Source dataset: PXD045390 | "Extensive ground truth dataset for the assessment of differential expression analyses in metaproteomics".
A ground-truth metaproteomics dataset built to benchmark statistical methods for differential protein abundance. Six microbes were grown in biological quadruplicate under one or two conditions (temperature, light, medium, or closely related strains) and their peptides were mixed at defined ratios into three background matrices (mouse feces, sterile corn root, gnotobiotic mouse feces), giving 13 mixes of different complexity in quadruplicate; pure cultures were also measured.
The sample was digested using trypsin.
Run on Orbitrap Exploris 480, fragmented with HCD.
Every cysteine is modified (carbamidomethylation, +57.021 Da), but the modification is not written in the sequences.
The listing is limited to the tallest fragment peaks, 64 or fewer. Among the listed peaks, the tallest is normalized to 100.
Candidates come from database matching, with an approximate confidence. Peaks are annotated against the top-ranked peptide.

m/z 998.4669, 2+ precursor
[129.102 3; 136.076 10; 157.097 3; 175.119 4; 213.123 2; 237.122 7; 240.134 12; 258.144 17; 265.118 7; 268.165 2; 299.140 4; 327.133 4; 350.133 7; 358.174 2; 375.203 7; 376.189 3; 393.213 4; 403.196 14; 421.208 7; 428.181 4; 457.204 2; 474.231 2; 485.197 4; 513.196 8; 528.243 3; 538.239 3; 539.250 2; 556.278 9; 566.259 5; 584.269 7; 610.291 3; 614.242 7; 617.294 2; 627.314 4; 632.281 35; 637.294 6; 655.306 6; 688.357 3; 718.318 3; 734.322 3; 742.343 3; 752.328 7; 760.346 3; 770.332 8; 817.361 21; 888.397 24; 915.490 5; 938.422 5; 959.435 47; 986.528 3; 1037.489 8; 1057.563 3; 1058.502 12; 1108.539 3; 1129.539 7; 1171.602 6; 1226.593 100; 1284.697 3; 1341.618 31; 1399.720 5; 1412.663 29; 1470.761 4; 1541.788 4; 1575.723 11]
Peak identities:
175.119,y1
632.281,y5
760.346,y6
817.361,y7
888.397,y8
959.435,y9
1058.502,y10
1129.539,y11
1226.593,y12
1341.618,y13
1412.663,y14
1575.723,y15
157.097,b2
258.144,b3
421.208,b4
584.269,b5
655.306,b6
770.332,b7
938.422,b9
1037.489,b10
1108.539,b11
358.174,y3-NH3
240.134,b3-H2O
403.196,b4-H2O
566.259,b5-H2O
637.294,b6-H2O
752.328,b7-H2O
129.102,a2
393.213,a4
556.278,a5
627.314,a6
742.343,a7
237.122,int TY-CO
265.118,int TY
268.165,int PAV
299.140,int YY-CO
327.133,int YY
350.133,int YAD
428.181,int TYY
513.196,int YYAD
136.076,Y immonium
Peptide matches: {"GVTYYADPAVAAGQPCAER": 0.99}
Elemental formula: C86H130N24O29S
Mass error: +1.8 ppm
Explained intensity: 86%
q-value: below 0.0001
Observed mass: 1994.919 Da
Residues the ladder does not order: G1-V2, P15-E18